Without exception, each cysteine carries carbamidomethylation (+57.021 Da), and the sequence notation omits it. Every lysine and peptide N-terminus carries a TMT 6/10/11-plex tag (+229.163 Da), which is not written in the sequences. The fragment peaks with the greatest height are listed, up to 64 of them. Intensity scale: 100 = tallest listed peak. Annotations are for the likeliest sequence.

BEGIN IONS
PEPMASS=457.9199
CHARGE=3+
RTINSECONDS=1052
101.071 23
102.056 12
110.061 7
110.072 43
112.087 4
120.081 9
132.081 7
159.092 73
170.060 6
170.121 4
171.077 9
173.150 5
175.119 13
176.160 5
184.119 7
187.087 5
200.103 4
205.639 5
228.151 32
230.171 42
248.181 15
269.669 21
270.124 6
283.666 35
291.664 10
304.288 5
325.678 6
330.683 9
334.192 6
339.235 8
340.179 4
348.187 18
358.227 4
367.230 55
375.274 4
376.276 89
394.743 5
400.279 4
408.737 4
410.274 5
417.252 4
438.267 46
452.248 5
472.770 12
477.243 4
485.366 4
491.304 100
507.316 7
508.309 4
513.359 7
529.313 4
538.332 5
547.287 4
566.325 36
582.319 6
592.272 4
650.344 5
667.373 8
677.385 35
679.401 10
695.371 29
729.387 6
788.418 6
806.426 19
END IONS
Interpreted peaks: 376.276 y1 +K, 491.304 y2 +D, 677.385 y3 +W, 806.426 y4 +E, 367.230 b1 +H, 184.119 b1 2+, 438.267 b2 +A, 566.325 b3 +Q, 283.666 b3 2+, 695.371 b4 +E, 348.187 b4 2+, 330.683 y3-NH3 2+, 788.418 y4-H2O, 339.235 a1, 410.274 a2, 538.332 a3, 667.373 a4, 452.248 precursor-NH3 3+, 200.103 internal AQ, 101.071 imm. Q, 102.056 imm. E, 110.072 imm. H, 159.092 imm. W, 230.171 tag ion
Candidate: HAQEWDK, probability 99%
Explained intensity: 71%; Cleavages seen: 6 of 6; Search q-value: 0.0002; Protein: Amine oxidase [flavin-containing] A (Maoa, P21396); Residues: 148-154; Organism: Rattus norvegicus; Order taken from the database: none

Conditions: The sample was sourced from Rattus norvegicus. Sample conditions: material: adenohypophysis; multiplexed conditions: negative control and GnRH (gonadorelin) treated. For digestion, trypsin was used. MS/MS on Q Exactive HF, fragmentation by HCD.